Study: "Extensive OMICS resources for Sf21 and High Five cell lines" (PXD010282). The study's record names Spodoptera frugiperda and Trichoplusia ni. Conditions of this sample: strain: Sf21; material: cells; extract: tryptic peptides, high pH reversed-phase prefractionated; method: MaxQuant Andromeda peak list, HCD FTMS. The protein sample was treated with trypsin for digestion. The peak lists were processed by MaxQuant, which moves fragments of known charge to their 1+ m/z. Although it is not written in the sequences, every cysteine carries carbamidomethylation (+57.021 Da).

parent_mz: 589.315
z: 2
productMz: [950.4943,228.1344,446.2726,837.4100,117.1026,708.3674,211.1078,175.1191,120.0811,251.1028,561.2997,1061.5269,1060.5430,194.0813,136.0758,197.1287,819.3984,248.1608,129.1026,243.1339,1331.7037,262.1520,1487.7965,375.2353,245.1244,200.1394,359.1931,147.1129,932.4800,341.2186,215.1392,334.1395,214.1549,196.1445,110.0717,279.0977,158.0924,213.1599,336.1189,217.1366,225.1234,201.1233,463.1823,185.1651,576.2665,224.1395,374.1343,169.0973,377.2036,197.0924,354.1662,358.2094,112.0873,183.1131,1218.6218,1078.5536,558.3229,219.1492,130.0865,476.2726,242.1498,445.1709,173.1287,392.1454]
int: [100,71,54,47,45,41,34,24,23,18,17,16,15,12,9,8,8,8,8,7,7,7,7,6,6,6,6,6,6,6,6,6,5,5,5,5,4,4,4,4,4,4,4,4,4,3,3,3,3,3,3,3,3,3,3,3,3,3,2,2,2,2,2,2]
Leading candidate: VQLEFDALSR [99%]
Molecular formula: C52H84N14O17 | Share of listed intensity explained: 73% | Backbone bonds with an ion: 9 of 9 | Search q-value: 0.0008 | From protein: Protein claret segregational (LOC118267109, A0A2H1WLZ7) | Position in protein: 209-218 | Observed mass: 1176.615 Da | Order taken from the database: none
Peak annotations: {"imm R-NH3": 112.0873, "imm F": 120.0811, "y1-NH3": 158.0924, "int. LS-CO": 173.1287, "y1": 175.1191, "int. LS-H2O": 183.1131, "a2": 200.1394, "int. LS": 201.1233, "b2-NH3": 211.1078, "int. QL-CO": 214.1549, "int. LE-CO": 215.1392, "int. LE-H2O": 225.1234, "b2": 228.1344, "int. QL": 242.1498, "int. LE": 243.1339, "y2-NH3": 245.1244, "y2": 262.1520, "int. FDA": 334.1395, "b3": 341.2186, "y3-NH3": 358.2094, "int. EFD-H2O": 374.1343, "y3": 375.2353, "int. EFD": 392.1454, "y4": 446.2726, "int. EFDA": 463.1823, "y5": 561.2997, "y6": 708.3674, "y7-H2O": 819.3984, "y7": 837.4100, "y8-H2O": 932.4800, "y8": 950.4943, "y9-H2O": 1060.5430, "y9-NH3": 1061.5269, "y9": 1078.5536}